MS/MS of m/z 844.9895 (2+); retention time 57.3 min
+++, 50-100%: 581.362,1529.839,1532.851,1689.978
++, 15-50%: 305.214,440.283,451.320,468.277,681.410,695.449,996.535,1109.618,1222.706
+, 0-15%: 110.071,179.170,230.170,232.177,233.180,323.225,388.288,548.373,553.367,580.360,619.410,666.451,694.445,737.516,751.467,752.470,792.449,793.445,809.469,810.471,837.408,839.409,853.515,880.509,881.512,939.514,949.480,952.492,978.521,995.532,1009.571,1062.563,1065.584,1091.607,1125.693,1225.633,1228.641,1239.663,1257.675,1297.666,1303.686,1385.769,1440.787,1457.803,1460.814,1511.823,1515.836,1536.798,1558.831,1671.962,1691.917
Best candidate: [+304.2071]-YLIGEQTEK[+304.2071]
Confidence: almost certain, 99%
Modifications: a TMTpro tag on the N-terminus and a TMTpro tag on K9; Theoretical neutral mass: 1687.9642 Da; Precursor mass error: +0.2 ppm; Intensity explained: 35%; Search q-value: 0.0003
Fragment annotation: cleaved tag 305.21, a1 440.28, y1 451.32, b1 468.28, a2 553.37, y2 580.36, b2 581.36, a3 666.45, y3 681.41, b3 694.45, b4 751.47, y4-NH3 792.45, y4 809.47, b5 880.51, y6 995.53, b7-H2O 1091.61, b7 1109.62

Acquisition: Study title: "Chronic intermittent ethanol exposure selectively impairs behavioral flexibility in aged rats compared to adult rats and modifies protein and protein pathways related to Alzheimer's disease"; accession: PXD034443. Sampled organism(s): Rattus norvegicus. Conditions of this sample: material: hippocampus; time: aged (70 weeks old at start); tmt mix: ethanol gavage and water gavage rats; fraction: 17. Protease for the digest: trypsin. Instrument used: Q Exactive HF.